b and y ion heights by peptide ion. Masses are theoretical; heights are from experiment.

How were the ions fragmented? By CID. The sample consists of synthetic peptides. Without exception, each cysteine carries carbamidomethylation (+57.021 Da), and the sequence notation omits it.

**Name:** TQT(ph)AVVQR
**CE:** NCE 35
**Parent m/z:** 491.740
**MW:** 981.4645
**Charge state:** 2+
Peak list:
808.360 / 3 [b7]; 753.365 / 44 [y6]; 680.302 / 4 [b6]; 581.233 / 30 [b5]; 572.352 / 34 [y5]; 501.314 / 44 [y4];
482.165 / 18 [b4]; 441.216 / 6 [y7(2+)]; 411.128 / 13 [b3]; 402.246 / 100 [y3]; 303.178 / 24 [y2]; 286.679 / 2 [y5(2+)];
230.114 / 30 [b2]; 175.119 / 8 [y1]
END

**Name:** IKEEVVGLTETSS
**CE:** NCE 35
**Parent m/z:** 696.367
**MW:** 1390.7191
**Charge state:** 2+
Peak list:
1199.652 / 12 [b11]; 1150.547 / 6 [y11]; 1098.604 / 15 [b10]; 1021.505 / 1 [y10]; 969.562 / 19 [b9]; 892.462 / 9 [y9];
868.514 / 100 [b8]; 793.394 / 43 [y8]; 755.430 / 9 [b7]; 643.846 / 16 [b12(2+)]; 639.825 / 6 [y12(2+)]; 637.304 / 5 [y6];
600.330 / 23 [b11(2+)]; 599.340 / 39 [b5]; 549.806 / 2 [b10(2+)]; 524.220 / 47 [y5]; 500.271 / 8 [b4]; 485.284 / 3 [b9(2+)];
423.172 / 6 [y4]; 371.229 / 3 [b3]; 294.130 / 8 [y3]; 242.186 / 3 [b2]
END

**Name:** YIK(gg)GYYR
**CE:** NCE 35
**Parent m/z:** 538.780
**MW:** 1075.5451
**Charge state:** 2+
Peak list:
913.489 / 1 [y6]; 902.441 / 6 [b6]; 800.405 / 100 [y5]; 739.377 / 5 [b5]; 576.314 / 2 [b4]; 558.267 / 93 [y4];
519.293 / 49 [b3]; 501.246 / 8 [y3]; 457.248 / 16 [y6(2+)]; 451.724 / 2 [b6(2+)]; 400.706 / 64 [y5(2+)]; 338.182 / 7 [y2];
288.661 / 2 [b4(2+)]; 277.155 / 17 [b2]; 175.119 / 6 [y1]
END

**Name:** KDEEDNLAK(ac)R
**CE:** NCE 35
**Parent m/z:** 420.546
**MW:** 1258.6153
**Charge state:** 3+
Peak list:
844.368 / 9 [b7]; 731.284 / 70 [b6]; 617.241 / 6 [b5]; 566.267 / 2 [y9(2+)]; 543.259 / 4 [b9(2+)]; 529.346 / 12 [y4];
502.214 / 4 [b4]; 458.206 / 22 [b8(2+)]; 444.233 / 2 [y7(2+)]; 416.262 / 100 [y3]; 379.711 / 1 [y6(2+)]; 373.172 / 1 [b3];
366.146 / 18 [b6(2+)]; 345.224 / 63 [y2]; 322.198 / 6 [y5(2+)]; 309.124 / 1 [b5(2+)]; 265.176 / 11 [y4(2+)]; 208.634 / 15 [y3(2+)];
175.119 / 20 [y1]; 173.116 / 3 [y2(2+)]
END

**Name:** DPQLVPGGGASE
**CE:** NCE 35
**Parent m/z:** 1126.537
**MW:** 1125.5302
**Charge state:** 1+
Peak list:
1011.511 / 2 [y11]; 979.484 / 6 [b11]; 914.458 / 2 [y10]; 892.452 / 8 [b10]; 821.415 / 2 [b9]; 786.399 / 2 [y9];
764.394 / 2 [b8]; 673.315 / 9 [y8]; 574.247 / 100 [y7]; 553.298 / 10 [b5]; 454.230 / 3 [b4]
END

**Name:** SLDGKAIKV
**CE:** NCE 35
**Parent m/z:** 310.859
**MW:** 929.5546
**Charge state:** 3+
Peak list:
430.302 / 5 [y4]; 422.269 / 13 [y8(2+)]; 365.727 / 100 [y7(2+)]; 316.150 / 3 [b3]; 215.655 / 2 [y4(2+)]; 201.123 / 14 [b2];
118.086 / 1 [y1]
END

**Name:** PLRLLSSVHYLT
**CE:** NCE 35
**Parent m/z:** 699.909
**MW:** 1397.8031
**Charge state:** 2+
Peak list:
1003.605 / 8 [b9]; 866.546 / 16 [b8]; 806.404 / 2 [y7]; 767.477 / 1 [b7]; 680.445 / 2 [b6]; 640.380 / 100 [b11(2+)];
632.340 / 4 [y5]; 594.840 / 2 [y10(2+)]; 593.413 / 4 [b5]; 583.838 / 60 [b10(2+)]; 533.272 / 6 [y4]; 502.306 / 27 [b9(2+)];
396.213 / 2 [y3]
END

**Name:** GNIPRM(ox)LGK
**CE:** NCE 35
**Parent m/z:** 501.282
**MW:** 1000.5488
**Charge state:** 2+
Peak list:
855.451 / 21 [b8]; 798.429 / 17 [b7]; 717.408 / 100 [y6]; 472.771 / 4 [y8(2+)]; 415.749 / 21 [y7(2+)]; 359.207 / 33 [y6(2+)];
285.156 / 12 [b3]; 204.134 / 8 [y2]; 172.072 / 25 [b2]
END